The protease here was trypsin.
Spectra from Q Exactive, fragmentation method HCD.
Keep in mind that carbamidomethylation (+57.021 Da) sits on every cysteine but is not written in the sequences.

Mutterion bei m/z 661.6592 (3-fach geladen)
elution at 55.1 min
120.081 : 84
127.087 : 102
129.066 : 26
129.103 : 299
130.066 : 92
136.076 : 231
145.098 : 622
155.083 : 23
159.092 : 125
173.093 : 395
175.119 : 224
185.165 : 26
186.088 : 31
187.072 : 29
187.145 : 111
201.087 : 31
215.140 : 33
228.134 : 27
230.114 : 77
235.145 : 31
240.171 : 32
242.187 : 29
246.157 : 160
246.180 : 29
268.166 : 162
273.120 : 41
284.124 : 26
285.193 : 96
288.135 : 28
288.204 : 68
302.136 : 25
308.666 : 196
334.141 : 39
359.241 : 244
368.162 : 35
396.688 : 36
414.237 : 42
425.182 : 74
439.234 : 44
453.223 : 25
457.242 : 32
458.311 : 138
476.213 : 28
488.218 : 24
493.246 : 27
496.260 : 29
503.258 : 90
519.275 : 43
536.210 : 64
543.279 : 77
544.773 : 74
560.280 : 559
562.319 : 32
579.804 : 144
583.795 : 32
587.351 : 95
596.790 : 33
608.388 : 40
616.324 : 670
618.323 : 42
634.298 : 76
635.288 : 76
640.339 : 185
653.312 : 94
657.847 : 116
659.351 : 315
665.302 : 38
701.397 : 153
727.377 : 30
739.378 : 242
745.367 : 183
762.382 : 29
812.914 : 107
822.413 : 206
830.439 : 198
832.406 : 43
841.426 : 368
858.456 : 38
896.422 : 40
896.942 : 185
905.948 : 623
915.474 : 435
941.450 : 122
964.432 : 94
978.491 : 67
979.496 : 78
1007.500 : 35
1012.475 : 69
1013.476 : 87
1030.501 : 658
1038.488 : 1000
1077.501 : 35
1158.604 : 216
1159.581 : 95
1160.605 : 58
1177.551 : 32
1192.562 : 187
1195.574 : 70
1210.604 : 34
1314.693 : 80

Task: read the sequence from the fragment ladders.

Converting the precursor at m/z 661.6592 (3+) to neutral mass gives 1981.956 Da.

Here is the y series, read from the C-terminus and starting from water plus a proton (19.018):
y1 175.119: +156.101 = R
y2 246.157: +71.038 = A
y3 359.241: +113.084 = L/I
y4 519.275: +160.034 = C(+57.02)
y5 616.324: +97.049 = P
y6 745.367: +129.043 = E
y7 858.456: +113.089 = L/I
y8 915.474: +57.018 = G
y9 1030.501: +115.027 = possibly D
y10 1158.604: +128.103 = K
y 1314.693: +156.089 = a gap that fits R, or G + V (order open)
Difference between MH+ and the last y ion: 668.27 = an open gap

b-ion ladder, read starting at the N-terminus, from a single proton (1.007):
b2 173.093: +172.086 = a gap that fits A + T (order open)
b3 302.136: +129.043 = E

From b 302.136, y 1314.693 and the neutral mass: 367.14 = an open gap

Partial sequence: {172.086}E{367.14}{156.089}K{115.027}GLEPCLAR. Leu and Ile weigh the same, so both are written L.

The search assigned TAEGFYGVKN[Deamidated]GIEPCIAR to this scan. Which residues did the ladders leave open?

172.086: TA, 172.085 by calculation
367.14: GFY, 367.153 by calculation
156.089: GV, 156.090 by calculation
115.027: N[Deamidated], 115.027 by calculation
Calculated mass 1981.957 Da; observed 1981.956 Da.

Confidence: confident
What each peak is: 175.119 -> y1 | 246.157 -> y2 | 359.241 -> y3 | 519.275 -> y4 | 616.324 -> y5 | 308.666 -> y5^2+ | 745.367 -> y6 | 858.456 -> y7 | 915.474 -> y8 | 1030.501 -> y9 | 1158.604 -> y10 | 579.804 -> y10^2+ | 1314.693 -> y12 | 657.847 -> y12^2+ | 739.378 -> y13^2+ | 812.914 -> y14^2+ | 841.426 -> y15^2+ | 905.948 -> y16^2+ | 173.093 -> b2 | 302.136 -> b3 | 1013.476 -> y9-NH3 | 896.942 -> y16-H2O^2+ | 155.083 -> b2-H2O | 284.124 -> b3-H2O | 488.218 -> b5-H2O | 896.422 -> b17-NH3^2+ | 145.098 -> a2 | 187.072 -> int EG | 201.087 -> int AE | 285.193 -> int GVK | 334.141 -> int EGF | 368.162 -> int GFY | 414.237 -> int KN[Deamidated]GI | 425.182 -> int GFYG | 120.081 -> Imm-F | 136.076 -> Imm-Y